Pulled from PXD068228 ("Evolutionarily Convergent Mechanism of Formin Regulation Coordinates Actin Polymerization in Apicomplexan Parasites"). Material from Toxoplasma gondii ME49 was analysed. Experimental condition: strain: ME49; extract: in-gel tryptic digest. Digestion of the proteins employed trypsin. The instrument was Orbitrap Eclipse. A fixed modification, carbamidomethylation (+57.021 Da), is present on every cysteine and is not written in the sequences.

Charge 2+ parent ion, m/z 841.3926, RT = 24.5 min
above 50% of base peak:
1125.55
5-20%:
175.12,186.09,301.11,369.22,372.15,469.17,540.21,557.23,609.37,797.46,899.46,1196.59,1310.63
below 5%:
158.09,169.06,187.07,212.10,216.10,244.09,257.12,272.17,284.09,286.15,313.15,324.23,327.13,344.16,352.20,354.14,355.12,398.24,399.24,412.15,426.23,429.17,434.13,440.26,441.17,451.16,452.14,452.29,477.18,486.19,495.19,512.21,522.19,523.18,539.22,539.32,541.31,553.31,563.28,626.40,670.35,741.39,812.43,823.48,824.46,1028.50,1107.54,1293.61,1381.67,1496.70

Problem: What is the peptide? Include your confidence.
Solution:
- GQDANAPESAAETAPPR 0.99

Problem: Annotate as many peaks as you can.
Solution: y(1) at 175.12; y(2) at 272.17; y(3) at 369.22; y(4) at 440.26; y(5) at 541.31; y(6) at 670.35; y(7) at 741.39; y(8) at 812.43; y(9) at 899.46; y(10) at 1028.50; y(11) at 1125.55; y(11)++ at 563.28; y(12) at 1196.59; y(13) at 1310.63; y(14) at 1381.67; y(15) at 1496.70; b(2) at 186.09; b(3) at 301.11; b(4) at 372.15; b(5) at 486.19; b(6) at 557.23; y(3)-NH3 at 352.20; y(11)-H2O at 1107.54; y(13)-NH3 at 1293.61; b(2)-NH3 at 169.06; b(3)-NH3 at 284.09; b(4)-H2O at 354.14; b(4)-NH3 at 355.12; b(5)-NH3 at 469.17; b(6)-H2O at 539.22; b(6)-NH3 at 540.21; a(2) at 158.09; a(4) at 344.16; int. DA at 187.07; int. QD-CO at 216.10; int. QD at 244.09; int. ANA at 257.12; int. QDAN at 429.17